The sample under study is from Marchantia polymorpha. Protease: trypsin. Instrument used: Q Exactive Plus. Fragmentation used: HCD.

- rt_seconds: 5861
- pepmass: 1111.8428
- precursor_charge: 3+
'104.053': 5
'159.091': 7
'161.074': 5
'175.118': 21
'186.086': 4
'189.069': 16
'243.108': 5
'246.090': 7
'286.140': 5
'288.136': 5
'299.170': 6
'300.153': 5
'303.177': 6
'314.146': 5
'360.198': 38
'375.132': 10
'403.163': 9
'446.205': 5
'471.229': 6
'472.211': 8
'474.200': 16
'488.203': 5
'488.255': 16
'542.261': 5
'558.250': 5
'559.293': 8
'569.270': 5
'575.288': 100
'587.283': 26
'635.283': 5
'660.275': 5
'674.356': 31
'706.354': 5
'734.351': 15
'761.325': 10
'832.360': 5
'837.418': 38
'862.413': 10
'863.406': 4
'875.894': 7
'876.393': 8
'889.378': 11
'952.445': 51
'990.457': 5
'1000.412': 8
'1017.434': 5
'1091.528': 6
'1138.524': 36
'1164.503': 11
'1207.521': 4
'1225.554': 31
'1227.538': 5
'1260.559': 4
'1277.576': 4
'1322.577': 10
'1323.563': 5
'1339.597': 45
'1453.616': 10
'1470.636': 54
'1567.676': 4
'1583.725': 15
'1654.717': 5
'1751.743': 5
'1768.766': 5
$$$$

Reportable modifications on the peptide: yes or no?
Modifications to report: none.

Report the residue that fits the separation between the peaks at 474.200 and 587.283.
A gap of 113.083 fits leucine or isoleucine (L/I), residue mass 113.084.

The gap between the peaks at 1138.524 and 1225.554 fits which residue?
The gap comes to 87.030. The residue that fits is serine (S), residue mass 87.032.

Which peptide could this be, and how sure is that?
GMVDALFQGATGMGTQNAIMNSWDYVSQGQR
Certainty: very strong

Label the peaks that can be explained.
104.053: imm(M); 159.091: imm(W); 161.074: a(2); 175.118: y(1); 186.086: int(QG); 189.069: b(2); 243.108: int(QN); 246.090: int(MN); 286.140: int(VDA); 288.136: b(3); 299.170: int(NAI); 300.153: int(DAL); 303.177: y(2); 314.146: int(QNA); 360.198: y(3); 403.163: b(4); 446.205: a(5); 471.229: y(4)-NH3; 474.200: b(5); 488.255: y(4); 559.293: a(6); 569.270: b(6)-H2O; 575.288: y(5); 587.283: b(6); 674.356: y(6); 706.354: a(7); 734.351: b(7); 837.418: y(7); 862.413: b(8); 875.894: y(15)-H2O^2+; 876.393: y(15)-NH3^2+; 952.445: y(8); 1138.524: y(9); 1225.554: y(10); 1227.538: y(23)-H2O^2+; 1322.577: y(11)-NH3; 1339.597: y(11); 1453.616: y(12)-NH3; 1470.636: y(12); 1583.725: y(13)